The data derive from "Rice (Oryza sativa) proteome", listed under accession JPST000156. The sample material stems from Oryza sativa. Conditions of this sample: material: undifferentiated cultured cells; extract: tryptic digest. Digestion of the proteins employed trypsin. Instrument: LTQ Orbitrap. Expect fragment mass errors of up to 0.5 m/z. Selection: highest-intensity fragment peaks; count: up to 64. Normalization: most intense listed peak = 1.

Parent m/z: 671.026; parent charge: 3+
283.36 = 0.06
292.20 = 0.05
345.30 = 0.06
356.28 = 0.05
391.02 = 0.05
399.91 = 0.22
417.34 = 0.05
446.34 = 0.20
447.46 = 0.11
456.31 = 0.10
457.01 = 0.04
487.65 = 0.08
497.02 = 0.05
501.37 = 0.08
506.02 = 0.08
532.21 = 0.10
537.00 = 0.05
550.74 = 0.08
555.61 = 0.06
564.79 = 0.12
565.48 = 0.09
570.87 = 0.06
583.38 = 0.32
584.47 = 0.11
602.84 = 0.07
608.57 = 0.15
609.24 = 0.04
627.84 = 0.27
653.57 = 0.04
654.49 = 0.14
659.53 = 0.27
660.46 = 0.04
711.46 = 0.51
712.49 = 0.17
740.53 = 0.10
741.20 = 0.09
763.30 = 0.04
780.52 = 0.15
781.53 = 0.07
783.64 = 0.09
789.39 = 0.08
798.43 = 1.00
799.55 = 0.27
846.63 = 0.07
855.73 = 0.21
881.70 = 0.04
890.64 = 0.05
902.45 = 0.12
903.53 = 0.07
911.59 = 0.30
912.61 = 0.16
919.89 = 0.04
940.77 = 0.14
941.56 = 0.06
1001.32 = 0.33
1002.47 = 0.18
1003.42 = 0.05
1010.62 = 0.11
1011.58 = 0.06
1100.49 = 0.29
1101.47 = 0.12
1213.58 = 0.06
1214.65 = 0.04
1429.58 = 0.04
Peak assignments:
345.30 → y_3
446.34 → y_4
583.38 → y_5
292.20 → y_5 2+
654.49 → y_6
711.46 → y_7
356.28 → y_7 2+
798.43 → y_8
399.91 → y_8 2+
911.59 → y_9
456.31 → y_9 2+
1010.62 → y_10
506.02 → y_10 2+
555.61 → y_11 2+
740.53 → y_14 2+
855.73 → y_16 2+
608.57 → y_17 3+
940.77 → y_18 2+
417.34 → b_4
532.21 → b_5
789.39 → b_7
902.45 → b_8
501.37 → b_9 2+
1100.49 → b_10
1213.58 → b_11
783.64 → b_15 2+
890.64 → b_17 2+
780.52 → y_8-H2O
497.02 → y_10-H2O 2+
846.63 → y_16-H2O 2+
881.70 → b_17-H2O 2+
584.47 → y_5 isotope
712.49 → y_7 isotope
799.55 → y_8 isotope
903.53 → b_8 isotope
912.61 → y_9 isotope
1011.58 → y_10 isotope
1101.47 → b_10 isotope
1214.65 → b_11 isotope
Proposed peptide: MGLDDKEIVVLSGAHTLGR (prob. 0.99)
PTMs: none
Cleavages seen: 16 of 18
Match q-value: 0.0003
Source protein: Probable L-ascorbate peroxidase 7, chloroplastic (APX7, Q7XJ02)
Species: Oryza sativa
Stretches of unproven order: K6-E7, G18-R19